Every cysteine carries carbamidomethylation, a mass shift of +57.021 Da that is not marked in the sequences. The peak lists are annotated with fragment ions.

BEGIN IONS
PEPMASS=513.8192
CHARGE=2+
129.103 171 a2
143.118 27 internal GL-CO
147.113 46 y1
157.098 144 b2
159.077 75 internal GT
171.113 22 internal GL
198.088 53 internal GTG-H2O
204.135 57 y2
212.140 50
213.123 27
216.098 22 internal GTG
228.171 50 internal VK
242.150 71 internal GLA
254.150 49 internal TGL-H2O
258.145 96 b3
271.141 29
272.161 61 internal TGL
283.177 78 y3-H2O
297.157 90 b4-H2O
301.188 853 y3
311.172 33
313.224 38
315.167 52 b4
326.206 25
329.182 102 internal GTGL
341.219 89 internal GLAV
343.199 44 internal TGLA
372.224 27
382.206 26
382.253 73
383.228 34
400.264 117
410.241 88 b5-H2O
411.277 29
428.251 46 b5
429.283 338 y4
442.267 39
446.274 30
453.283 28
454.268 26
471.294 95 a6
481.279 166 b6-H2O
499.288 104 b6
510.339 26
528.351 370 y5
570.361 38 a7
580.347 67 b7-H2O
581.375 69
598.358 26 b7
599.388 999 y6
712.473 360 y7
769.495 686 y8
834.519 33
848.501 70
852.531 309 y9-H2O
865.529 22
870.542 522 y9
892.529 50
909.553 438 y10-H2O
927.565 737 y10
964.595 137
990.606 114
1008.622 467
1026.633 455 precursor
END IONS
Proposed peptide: VGTGLAVKPGK
Assignment confidence: 99%
Mods: none
Theoretical neutral mass: 1025.6233 Da
Bonds covered: 10 of 10
Neutral mass: 1025.624 Da
Order not fixed by the main ion series: none

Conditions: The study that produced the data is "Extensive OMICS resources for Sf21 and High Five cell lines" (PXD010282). Species listed for the study: Spodoptera frugiperda and Trichoplusia ni. Experimental condition: strain: High Five; material: cells; extract: tryptic peptides, high pH reversed-phase prefractionated; method: MaxQuant Andromeda peak list, HCD FTMS. The peptides come from proteins digested with trypsin. Peaks come from MaxQuant's processed lists, in which most multiply charged fragments are given as 1+.